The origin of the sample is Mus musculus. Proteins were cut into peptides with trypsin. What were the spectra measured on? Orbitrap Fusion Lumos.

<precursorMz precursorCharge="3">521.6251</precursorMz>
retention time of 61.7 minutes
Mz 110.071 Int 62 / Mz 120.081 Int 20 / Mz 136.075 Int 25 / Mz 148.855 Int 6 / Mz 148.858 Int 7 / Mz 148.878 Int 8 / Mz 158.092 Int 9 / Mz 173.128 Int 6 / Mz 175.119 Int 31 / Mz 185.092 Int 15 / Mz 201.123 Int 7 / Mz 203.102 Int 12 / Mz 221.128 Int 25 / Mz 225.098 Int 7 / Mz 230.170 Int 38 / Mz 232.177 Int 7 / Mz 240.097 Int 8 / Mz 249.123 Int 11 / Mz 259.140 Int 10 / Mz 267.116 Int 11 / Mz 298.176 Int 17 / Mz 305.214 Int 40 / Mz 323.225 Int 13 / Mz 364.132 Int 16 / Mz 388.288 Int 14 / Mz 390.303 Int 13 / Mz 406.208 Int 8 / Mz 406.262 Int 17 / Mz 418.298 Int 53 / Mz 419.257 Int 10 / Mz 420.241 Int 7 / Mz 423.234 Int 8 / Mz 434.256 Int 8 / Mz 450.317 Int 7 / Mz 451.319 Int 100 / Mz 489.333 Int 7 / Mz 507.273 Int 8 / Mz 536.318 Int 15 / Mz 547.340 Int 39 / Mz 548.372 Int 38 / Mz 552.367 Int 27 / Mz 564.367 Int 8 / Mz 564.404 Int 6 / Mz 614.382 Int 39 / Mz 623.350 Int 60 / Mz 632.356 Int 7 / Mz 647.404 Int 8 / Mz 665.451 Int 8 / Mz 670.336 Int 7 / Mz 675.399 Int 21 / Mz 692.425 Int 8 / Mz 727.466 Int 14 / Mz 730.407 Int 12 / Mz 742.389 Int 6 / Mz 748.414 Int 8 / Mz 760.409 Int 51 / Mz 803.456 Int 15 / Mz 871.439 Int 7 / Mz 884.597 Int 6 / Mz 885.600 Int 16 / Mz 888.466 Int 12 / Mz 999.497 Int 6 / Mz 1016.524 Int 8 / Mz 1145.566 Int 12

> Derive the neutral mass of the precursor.
M = (m/z − 1.00728) × 3 = 1561.853 Da.

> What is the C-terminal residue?
R, arginine.

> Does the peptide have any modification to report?
Yes, list a TMTpro tag on the N-terminus.

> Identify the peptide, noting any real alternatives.
[TMTpro]-LEQQHSLFTR
Estimated confidence: 99%

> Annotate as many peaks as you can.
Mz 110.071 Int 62 immonium H / Mz 120.081 Int 20 immonium F / Mz 136.075 Int 25 ? / Mz 148.855 Int 6 ? / Mz 148.858 Int 7 ? / Mz 148.878 Int 8 ? / Mz 158.092 Int 9 y(1)-NH3 / Mz 173.128 Int 6 int. SL-CO / Mz 175.119 Int 31 y(1) / Mz 185.092 Int 15 ? / Mz 201.123 Int 7 int. SL / Mz 203.102 Int 12 ? / Mz 221.128 Int 25 int. FT-CO / Mz 225.098 Int 7 int. HS / Mz 230.170 Int 38 ? / Mz 232.177 Int 7 ? / Mz 240.097 Int 8 ? / Mz 249.123 Int 11 int. FT / Mz 259.140 Int 10 y(2)-NH3 / Mz 267.116 Int 11 ? / Mz 298.176 Int 17 ? / Mz 305.214 Int 40 intact tag / Mz 323.225 Int 13 ? / Mz 364.132 Int 16 ? / Mz 388.288 Int 14 ? / Mz 390.303 Int 13 a(1) / Mz 406.208 Int 8 y(3)-NH3 / Mz 406.262 Int 17 ? / Mz 418.298 Int 53 b(1) / Mz 419.257 Int 10 ? / Mz 420.241 Int 7 ? / Mz 423.234 Int 8 y(3) / Mz 434.256 Int 8 ? / Mz 450.317 Int 7 ? / Mz 451.319 Int 100 ? / Mz 489.333 Int 7 ? / Mz 507.273 Int 8 ? / Mz 536.318 Int 15 y(4) / Mz 547.340 Int 39 b(2) / Mz 548.372 Int 38 ? / Mz 552.367 Int 27 ? / Mz 564.367 Int 8 ? / Mz 564.404 Int 6 ? / Mz 614.382 Int 39 ? / Mz 623.350 Int 60 y(5) / Mz 632.356 Int 7 ? / Mz 647.404 Int 8 a(3) / Mz 665.451 Int 8 ? / Mz 670.336 Int 7 ? / Mz 675.399 Int 21 b(3) / Mz 692.425 Int 8 ? / Mz 727.466 Int 14 ? / Mz 730.407 Int 12 ? / Mz 742.389 Int 6 ? / Mz 748.414 Int 8 ? / Mz 760.409 Int 51 y(6) / Mz 803.456 Int 15 b(4) / Mz 871.439 Int 7 y(7)-NH3 / Mz 884.597 Int 6 ? / Mz 885.600 Int 16 ? / Mz 888.466 Int 12 y(7) / Mz 999.497 Int 6 y(8)-NH3 / Mz 1016.524 Int 8 y(8) / Mz 1145.566 Int 12 y(9)

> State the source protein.
Sphingomyelin phosphodiesterase 3 (Smpd3, Q9JJY3), residues 520 to 529.